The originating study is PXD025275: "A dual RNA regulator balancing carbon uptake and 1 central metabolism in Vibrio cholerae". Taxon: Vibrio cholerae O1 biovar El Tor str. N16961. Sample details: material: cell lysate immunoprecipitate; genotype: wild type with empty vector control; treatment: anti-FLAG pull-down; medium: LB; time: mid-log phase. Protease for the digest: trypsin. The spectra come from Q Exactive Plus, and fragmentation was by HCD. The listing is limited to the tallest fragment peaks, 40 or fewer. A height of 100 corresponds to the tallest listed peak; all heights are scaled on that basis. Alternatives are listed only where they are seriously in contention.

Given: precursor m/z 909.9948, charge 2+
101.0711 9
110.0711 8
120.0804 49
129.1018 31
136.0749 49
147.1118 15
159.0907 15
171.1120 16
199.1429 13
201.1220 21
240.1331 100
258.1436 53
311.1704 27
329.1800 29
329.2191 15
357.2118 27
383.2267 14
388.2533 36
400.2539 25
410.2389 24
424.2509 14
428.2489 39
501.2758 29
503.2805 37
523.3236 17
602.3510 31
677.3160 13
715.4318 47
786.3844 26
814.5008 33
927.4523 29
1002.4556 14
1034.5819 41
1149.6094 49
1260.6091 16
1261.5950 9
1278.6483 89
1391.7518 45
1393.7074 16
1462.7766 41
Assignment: GTVVAIEN(deam)GYVLVDAGLK (prob. 99%)
Elemental formula: C82H135N19O27
Precursor error: -1.3 ppm
Share of listed intensity explained: 70%
Cleavages seen: 12 of 17
From protein: 30S ribosomal protein S1 (VC_1915, Q9KQT3)
Protein's organism: Vibrio cholerae
Neutral mass: 1817.975 Da
Order not shown by the fragments: G1-V3, G9-Y10, A15-L17
Matched peaks:
  129.10 y1-H2O
  136.07 imm Y
  147.11 y1
  171.11 internal VA
  199.14 internal VV
  201.12 internal TV
  240.13 b3-H2O
  258.14 b3
  329.22 a4
  357.21 b4
  388.25 y4
  400.25 a5
  410.24 b5-H2O
  428.25 b5
  503.28 y5
  523.32 b6-H2O
  602.35 y6
  715.43 y7
  814.50 y8
  1034.58 y10
  1149.61 y11
  1278.65 y12
  1462.78 y14